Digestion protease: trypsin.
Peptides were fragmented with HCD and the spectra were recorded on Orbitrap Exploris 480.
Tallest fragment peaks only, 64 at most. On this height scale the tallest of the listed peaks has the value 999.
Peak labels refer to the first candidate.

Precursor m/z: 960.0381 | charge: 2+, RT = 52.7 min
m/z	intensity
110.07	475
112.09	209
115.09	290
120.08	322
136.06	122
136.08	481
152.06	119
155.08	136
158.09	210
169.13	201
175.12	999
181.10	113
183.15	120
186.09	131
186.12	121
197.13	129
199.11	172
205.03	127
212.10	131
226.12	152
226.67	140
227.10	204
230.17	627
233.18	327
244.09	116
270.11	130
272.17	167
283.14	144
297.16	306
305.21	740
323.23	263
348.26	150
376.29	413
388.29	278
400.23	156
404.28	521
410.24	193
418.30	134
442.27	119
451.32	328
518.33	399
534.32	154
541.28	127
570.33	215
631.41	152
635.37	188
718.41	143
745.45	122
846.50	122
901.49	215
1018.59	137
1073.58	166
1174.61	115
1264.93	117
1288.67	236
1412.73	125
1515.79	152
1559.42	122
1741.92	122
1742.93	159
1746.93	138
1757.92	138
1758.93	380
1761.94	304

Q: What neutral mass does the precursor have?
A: 1918.062 Da, from (m/z − 1.00728) × 2.

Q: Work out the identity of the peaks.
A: 175.12 [y1 +R], 901.49 [y8], 1073.58 [y10 +AT], 1288.67 [y12 +NT], 1515.79 [y14 +NI], 404.28 [b1 +[TMTpro]-V], 518.33 [b2 +N], 631.41 [b3 +I], 745.45 [b4 +N], 846.50 [b5 +T], 1018.59 [b7 +AT], 158.09 [y1-NH3], 376.29 [a1], 297.16 [int PAQ], 410.24 [int PAQL], 541.28 [int PAQLM], 112.09 [immonium R-NH3], 305.21 [tag ion]

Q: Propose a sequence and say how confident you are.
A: [TMTpro]-VNINTATPAQLMSVR 99%

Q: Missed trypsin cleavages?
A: The peptide contains none.

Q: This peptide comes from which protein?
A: Endonuclease/exonuclease/phosphatase family domain-containing protein 1 (EEPD1, Q7L9B9), residues 137 to 151.